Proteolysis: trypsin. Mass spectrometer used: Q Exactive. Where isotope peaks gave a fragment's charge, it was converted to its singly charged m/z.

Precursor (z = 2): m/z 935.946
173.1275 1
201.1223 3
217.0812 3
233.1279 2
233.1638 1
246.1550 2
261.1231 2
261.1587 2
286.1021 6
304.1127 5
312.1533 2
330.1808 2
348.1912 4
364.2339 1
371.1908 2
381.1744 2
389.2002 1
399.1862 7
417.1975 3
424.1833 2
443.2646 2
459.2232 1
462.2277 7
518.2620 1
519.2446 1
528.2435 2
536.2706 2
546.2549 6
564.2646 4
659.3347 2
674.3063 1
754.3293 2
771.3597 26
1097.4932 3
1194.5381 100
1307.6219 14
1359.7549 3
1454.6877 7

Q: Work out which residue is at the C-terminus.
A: Arginine (R).

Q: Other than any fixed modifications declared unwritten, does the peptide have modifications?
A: Negative.

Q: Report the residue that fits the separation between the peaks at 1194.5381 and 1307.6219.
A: Measured gap 113.0838 versus residue mass 113.0841: a match to leucine or isoleucine (L/I).

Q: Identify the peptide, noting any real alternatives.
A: SESLFLPYYPPDSEAR, 0.99

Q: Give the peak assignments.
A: 246.1550 = y2, 462.2277 = y4, 674.3063 = y6, 771.3597 = y7, 1097.4932 = y9, 1194.5381 = y10, 1307.6219 = y11, 1454.6877 = y12, 217.0812 = b2, 304.1127 = b3, 417.1975 = b4, 564.2646 = b5, 754.3293 = y7-NH3, 286.1021 = b3-H2O, 399.1862 = b4-H2O, 546.2549 = b5-H2O, 659.3347 = b6-H2O, 389.2002 = a4, 536.2706 = a5, 173.1275 = SL-CO internal, 201.1223 = SL internal, 233.1279 = PY-CO internal, 233.1638 = LF-CO internal, 261.1231 = PY internal, 261.1587 = LF internal, 330.1808 = SLF-H2O internal, 348.1912 = SLF internal, 424.1833 = PYY internal